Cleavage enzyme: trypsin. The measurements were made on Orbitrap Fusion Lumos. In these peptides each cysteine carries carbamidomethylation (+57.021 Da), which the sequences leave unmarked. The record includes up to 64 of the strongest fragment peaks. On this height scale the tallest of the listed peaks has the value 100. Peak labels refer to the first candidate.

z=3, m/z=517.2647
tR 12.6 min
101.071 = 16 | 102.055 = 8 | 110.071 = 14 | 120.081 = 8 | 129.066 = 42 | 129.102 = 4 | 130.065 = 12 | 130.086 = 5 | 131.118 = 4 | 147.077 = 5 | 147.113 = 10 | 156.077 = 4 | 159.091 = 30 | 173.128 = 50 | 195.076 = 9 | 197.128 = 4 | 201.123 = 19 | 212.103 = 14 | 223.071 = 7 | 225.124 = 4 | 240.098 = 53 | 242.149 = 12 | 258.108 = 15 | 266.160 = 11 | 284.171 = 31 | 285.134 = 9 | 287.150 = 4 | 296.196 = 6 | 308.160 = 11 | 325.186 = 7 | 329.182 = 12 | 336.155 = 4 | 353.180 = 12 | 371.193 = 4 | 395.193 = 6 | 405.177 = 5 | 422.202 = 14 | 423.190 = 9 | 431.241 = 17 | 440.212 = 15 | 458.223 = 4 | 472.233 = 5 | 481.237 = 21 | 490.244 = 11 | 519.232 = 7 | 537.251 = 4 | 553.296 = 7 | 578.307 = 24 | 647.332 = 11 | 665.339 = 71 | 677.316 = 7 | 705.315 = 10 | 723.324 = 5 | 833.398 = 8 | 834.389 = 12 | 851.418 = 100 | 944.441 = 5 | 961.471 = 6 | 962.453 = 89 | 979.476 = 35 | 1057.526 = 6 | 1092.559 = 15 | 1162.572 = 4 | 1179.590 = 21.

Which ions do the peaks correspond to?
147.113 is y1 +K, 284.171 is y2 +H, 431.241 is y3 +F, 578.307 is y4 +F, 665.339 is y5 +S, 851.418 is y6 +W, 979.476 is y7 +Q, 490.244 is y7^2, 1092.559 is y8 +I, 1179.590 is y9 +S, 258.108 is b2 +EQ, 371.193 is b3 +L, 458.223 is b4 +S, 129.102 is y1-18, 130.086 is y1-17, 266.160 is y2-18, 647.332 is y5-18, 834.389 is y6-17, 961.471 is y7-18, 962.453 is y7-17, 481.237 is y7-18^2, 1162.572 is y9-17, 240.098 is b2-18, 353.180 is b3-18, 440.212 is b4-18, 553.296 is b5-18, 102.055 is a1, 173.128 is internal-LS-28, 201.123 is internal-LS, 242.149 is internal-QL, 285.134 is internal-FH, 329.182 is internal-QLS, 519.232 is internal-SFFH, 101.071 is Imm-Q, 110.071 is Imm-H, 120.081 is Imm-F, 159.091 is Imm-W

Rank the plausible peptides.
EQLSIQWSFFHK (99%)

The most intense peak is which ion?
m/z 851.418 is due to y6, that is, the last 6 residues (WSFFHK), charge 1+.

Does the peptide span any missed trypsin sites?
Count: 0.